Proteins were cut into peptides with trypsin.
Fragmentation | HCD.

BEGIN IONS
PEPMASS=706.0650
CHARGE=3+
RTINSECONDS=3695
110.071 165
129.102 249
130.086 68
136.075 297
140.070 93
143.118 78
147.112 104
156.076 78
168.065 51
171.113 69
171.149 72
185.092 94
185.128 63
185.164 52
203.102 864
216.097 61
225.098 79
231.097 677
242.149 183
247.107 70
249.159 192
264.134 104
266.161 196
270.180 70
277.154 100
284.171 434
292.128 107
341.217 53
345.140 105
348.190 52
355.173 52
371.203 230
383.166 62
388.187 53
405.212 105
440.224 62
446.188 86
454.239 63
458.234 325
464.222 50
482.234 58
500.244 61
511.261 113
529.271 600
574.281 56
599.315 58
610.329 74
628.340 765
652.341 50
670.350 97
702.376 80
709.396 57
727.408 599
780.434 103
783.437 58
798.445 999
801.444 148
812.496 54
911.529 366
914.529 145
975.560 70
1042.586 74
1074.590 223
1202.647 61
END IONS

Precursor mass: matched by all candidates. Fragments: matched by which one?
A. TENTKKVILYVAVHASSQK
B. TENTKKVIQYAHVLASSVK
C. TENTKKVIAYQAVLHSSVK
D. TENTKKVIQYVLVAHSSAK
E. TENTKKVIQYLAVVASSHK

E
How many b and y ions does each candidate match? 9 for A, 12 for B, 10 for C, 14 for D and 19 for E.

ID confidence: 0.99
Peak labels:
  147.112 y1
  284.171 y2
  371.203 y3
  458.234 y4
  529.271 y5
  628.340 y6
  727.408 y7
  798.445 y8
  911.529 y9
  1074.590 y10
  1202.647 y11
  231.097 b2
  345.140 b3
  446.188 b4
  574.281 b5
  702.376 b6
  801.444 b7
  914.529 b8
  1042.586 b9
  129.102 y1-H2O
  130.086 y1-NH3
  266.161 y2-H2O
  440.224 y4-H2O
  511.261 y5-H2O
  610.329 y6-H2O
  709.396 y7-H2O
  780.434 y8-H2O
  783.437 b7-H2O
  203.102 a2
  143.118 internal AV-CO
  171.113 internal AV
  185.128 internal LA
  216.097 internal NT
  225.098 internal SH
  242.149 internal IQ
  249.159 internal YL-CO
  264.134 internal QY-CO
  270.180 internal AVV
  277.154 internal YL
  292.128 internal QY
  341.217 internal VIQ
  348.190 internal YLA
  383.166 internal ASSH
  405.212 internal IQY
  110.071 H immonium
  136.075 Y immonium